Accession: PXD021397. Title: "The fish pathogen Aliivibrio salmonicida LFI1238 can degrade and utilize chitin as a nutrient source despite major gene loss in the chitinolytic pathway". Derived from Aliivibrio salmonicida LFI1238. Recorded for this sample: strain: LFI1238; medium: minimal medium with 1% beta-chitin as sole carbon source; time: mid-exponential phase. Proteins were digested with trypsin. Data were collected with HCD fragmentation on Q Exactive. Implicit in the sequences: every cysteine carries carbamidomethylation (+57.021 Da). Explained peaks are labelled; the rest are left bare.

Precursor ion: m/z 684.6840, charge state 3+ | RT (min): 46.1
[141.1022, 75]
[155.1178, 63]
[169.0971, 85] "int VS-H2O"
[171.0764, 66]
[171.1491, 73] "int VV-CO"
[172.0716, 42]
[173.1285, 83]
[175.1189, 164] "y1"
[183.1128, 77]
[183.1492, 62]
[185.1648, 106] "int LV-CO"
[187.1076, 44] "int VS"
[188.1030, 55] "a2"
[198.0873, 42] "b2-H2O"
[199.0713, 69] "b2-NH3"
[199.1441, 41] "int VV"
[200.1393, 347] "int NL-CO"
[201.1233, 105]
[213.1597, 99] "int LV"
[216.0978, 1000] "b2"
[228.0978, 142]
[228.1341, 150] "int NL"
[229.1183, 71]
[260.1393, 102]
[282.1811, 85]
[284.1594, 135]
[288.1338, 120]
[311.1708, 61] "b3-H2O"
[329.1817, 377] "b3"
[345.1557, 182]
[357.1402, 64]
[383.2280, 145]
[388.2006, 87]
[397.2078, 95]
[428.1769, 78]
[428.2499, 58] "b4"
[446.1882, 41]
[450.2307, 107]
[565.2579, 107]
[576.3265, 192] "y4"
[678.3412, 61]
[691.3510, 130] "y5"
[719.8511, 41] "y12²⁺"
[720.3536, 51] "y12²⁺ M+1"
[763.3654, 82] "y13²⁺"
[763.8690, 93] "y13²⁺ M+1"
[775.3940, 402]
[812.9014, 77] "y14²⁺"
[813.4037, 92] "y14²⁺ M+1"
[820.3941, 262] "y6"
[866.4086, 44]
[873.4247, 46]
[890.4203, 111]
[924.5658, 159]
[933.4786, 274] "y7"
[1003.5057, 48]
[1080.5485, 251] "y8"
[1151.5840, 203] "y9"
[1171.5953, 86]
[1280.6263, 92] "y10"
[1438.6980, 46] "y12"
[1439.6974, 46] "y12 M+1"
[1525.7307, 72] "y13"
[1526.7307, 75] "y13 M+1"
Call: TNLVVSGTEAFIEDSWKR
Reliability: confident
Modified residues: none
Elemental formula: C91H142N24O30
Precursor error: -1.1 ppm
Bonds covered: 13 of 17
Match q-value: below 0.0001
From protein: Ferredoxin (VSAL_II0416, B6ER40)
Position in protein: 182-199
Taxon: Aliivibrio salmonicida
Observed mass: 2051.030 Da
Residues whose order the peaks leave open: T1-N2, G7-T8, S15-K17